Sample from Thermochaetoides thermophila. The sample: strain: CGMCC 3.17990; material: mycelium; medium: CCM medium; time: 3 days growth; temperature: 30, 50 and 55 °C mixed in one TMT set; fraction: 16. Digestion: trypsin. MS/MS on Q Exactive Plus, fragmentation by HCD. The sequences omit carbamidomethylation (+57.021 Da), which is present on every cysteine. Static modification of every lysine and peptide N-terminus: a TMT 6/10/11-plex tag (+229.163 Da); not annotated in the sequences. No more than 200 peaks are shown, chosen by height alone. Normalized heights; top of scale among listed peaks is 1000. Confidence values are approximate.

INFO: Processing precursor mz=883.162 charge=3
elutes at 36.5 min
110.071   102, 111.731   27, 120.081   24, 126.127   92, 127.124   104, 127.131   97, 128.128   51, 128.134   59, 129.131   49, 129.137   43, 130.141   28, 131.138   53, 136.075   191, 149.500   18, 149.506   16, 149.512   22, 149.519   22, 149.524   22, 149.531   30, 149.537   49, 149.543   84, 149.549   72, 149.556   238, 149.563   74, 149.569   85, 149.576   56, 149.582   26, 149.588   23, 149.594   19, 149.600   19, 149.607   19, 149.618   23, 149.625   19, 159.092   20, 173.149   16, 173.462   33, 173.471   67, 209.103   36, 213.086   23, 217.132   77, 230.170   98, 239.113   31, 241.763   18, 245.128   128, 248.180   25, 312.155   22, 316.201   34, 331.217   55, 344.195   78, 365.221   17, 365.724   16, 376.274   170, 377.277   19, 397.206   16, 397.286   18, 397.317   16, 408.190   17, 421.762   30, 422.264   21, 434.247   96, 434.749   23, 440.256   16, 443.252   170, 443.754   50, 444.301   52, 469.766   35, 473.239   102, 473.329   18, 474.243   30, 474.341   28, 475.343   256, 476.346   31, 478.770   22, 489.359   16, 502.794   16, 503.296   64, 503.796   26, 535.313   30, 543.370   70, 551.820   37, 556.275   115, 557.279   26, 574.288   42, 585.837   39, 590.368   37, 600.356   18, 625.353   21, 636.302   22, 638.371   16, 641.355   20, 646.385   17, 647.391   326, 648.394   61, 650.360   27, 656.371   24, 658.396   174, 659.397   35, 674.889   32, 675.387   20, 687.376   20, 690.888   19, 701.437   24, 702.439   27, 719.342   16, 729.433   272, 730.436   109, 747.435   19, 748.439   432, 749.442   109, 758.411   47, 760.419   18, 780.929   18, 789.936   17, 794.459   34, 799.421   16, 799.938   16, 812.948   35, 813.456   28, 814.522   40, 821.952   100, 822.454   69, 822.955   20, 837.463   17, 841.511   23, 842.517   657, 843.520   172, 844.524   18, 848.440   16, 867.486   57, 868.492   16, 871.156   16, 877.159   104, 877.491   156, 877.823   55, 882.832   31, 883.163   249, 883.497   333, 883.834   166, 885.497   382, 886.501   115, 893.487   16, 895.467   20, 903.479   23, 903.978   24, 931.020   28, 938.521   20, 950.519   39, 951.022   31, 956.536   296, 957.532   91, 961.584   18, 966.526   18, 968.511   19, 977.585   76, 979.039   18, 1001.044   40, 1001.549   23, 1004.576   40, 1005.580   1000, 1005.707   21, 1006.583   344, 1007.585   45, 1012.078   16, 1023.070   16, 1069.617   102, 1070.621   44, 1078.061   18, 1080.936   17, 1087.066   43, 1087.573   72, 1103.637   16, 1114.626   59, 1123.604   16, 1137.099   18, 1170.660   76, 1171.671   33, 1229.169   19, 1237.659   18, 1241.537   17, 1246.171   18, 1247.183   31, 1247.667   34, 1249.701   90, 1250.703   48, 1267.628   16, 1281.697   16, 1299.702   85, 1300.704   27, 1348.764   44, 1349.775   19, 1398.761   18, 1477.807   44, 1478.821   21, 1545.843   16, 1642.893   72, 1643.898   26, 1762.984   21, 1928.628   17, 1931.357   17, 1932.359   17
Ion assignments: 110.071 (imm(H)); 120.081 (imm(F)); 126.127 (tag reporter); 127.124 (tag reporter); 127.131 (tag reporter); 128.128 (tag reporter); 128.134 (tag reporter); 129.131 (tag reporter); 129.137 (tag reporter); 130.141 (tag reporter); 131.138 (tag reporter); 136.075 (imm(Y)); 209.103 (AH internal); 217.132 (PF-CO internal); 230.170 (cleaved tag); 239.113 (HT internal); 245.128 (PF internal); 331.217 (b1); 344.195 (PFV internal); 376.274 (y1); 377.277 (y1 13C); 408.190 (YPF internal); 434.247 (y6-H2O(2+)); 434.749 (y6-H2O(2+) 13C); 443.252 (y6(2+)); 443.754 (y6(2+) 13C); 444.301 (b2); 469.766 (y7-H2O(2+)); 473.239 (PFVE internal); 474.243 (PFVE internal 13C); 475.343 (y2); 476.346 (y2 13C); 478.770 (y7(2+)); 535.313 (y8(2+)); 543.370 (b3); 574.288 (PFVET internal); 585.837 (y9(2+)); 590.368 (y3); 641.355 (y10-H2O(2+)); 647.391 (y4); 648.394 (y4 13C); 650.360 (y10(2+)); 658.396 (b4); 659.397 (b4 13C); 690.888 (y11-H2O(2+)); 701.437 (a5); 729.433 (b5); 730.436 (b5 13C); 748.439 (y5); 749.442 (y5 13C); 812.948 (y13-H2O(2+)); 813.456 (y13-H2O(2+) 13C); 814.522 (a6); 821.952 (y13(2+)); 822.454 (y13(2+) 13C); 822.955 (y13(2+) 13C2); 842.517 (b6); 843.520 (b6 13C); 844.524 (b6 13C2); 867.486 (y6-H2O); 868.492 (y6-H2O 13C); 877.159 (prec-H2O(3+)); 877.491 (prec-H2O(3+) 13C); 877.823 (prec-H2O(3+) 13C2); 883.163 (prec(3+)); 883.497 (prec(3+) 13C); 883.834 (prec(3+) 13C2); 885.497 (y6); 886.501 (y6 13C); 903.479 (y14(2+)); 903.978 (y14(2+) 13C); 938.521 (y7-H2O); 950.519 (b15(2+)); 951.022 (b15(2+) 13C); 956.536 (y7); 957.532 (y7 13C); 977.585 (a7); 1001.044 (b16(2+)); 1001.549 (b16(2+) 13C); 1005.580 (b7); 1006.583 (b7 13C); 1007.585 (b7 13C2); 1069.617 (y8); 1070.621 (y8 13C); 1078.061 (b18-H2O(2+)); 1087.066 (b18(2+)); 1087.573 (b18(2+) 13C); 1170.660 (y9); 1171.671 (y9 13C); 1249.701 (b9); 1250.703 (b9 13C); 1281.697 (y10-H2O); 1299.702 (y10); 1300.704 (y10 13C); 1348.764 (b10); 1349.775 (b10 13C); 1477.807 (b11); 1478.821 (b11 13C); 1545.843 (y12); 1642.893 (y13); 1643.898 (y13 13C); 1762.984 (b14)
Rank 1: TLVDALYPFVETLAHTGDVK
Confidence: high
Chemical formula: C117[13C]8H197N25[15N]2O35
Theoretical neutral mass: 2646.4674 Da
Matched intensity: 78%
Bonds covered: 19 of 19
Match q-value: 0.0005
Source protein: Dihydroxyacetone kinase-like protein (CTHT_0061350, G0SFA4)
Residues: 517-536
Observed mass: 2646.464 Da